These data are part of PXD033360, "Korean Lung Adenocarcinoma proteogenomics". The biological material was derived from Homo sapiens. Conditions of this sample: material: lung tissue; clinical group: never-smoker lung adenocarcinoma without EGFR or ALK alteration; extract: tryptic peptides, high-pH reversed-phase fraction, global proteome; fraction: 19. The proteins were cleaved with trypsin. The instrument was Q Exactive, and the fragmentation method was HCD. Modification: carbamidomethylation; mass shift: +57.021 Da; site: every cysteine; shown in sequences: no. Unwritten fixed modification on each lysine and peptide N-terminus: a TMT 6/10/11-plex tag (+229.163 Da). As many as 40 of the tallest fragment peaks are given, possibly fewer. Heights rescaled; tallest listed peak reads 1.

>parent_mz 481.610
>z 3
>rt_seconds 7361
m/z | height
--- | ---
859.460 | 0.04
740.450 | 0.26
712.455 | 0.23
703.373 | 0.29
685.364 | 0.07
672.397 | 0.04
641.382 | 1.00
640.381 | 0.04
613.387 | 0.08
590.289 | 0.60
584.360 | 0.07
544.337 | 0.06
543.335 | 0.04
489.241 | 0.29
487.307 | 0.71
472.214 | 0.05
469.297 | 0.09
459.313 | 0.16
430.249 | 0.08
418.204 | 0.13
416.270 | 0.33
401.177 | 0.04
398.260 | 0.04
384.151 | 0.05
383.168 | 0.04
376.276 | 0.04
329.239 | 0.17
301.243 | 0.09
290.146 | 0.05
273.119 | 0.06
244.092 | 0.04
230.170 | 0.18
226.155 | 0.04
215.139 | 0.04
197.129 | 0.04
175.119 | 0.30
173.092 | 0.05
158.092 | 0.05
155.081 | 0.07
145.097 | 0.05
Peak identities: 175.119 [y_1]; 290.146 [y_2]; 418.204 [y_3]; 489.241 [y_4]; 590.289 [y_5]; 703.373 [y_6]; 859.460 [y_8]; 329.239 [b_1]; 416.270 [b_2]; 487.307 [b_3]; 584.360 [b_4]; 641.382 [b_5]; 740.450 [b_6]; 158.092 [y_1-NH3]; 273.119 [y_2-NH3]; 401.177 [y_3-NH3]; 472.214 [y_4-NH3]; 685.364 [y_6-H2O]; 398.260 [b_2-H2O]; 469.297 [b_3-H2O]; 301.243 [a_1]; 459.313 [a_3]; 613.387 [a_5]; 712.455 [a_6]; 145.097 [internal-TA-CO]; 155.081 [internal-PG]; 173.092 [internal-TA]; 197.129 [internal-LT-H2O]; 215.139 [internal-LT]; 244.092 [internal-QD]; 230.170 [tag ion]
Peptide call: VSAPGVLTAQDR
Match confidence: confident, 99%
Chemical formula: C59[13C]4H108N17[15N]O20
Calculated monoisotopic mass: 1441.8092 Da
Matched intensity: 93%
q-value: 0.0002
Protein match: 182 kDa tankyrase-1-binding protein (TNKS1BP1, Q9C0C2)
Neutral mass: 1441.808 Da
Order not shown by the fragments: none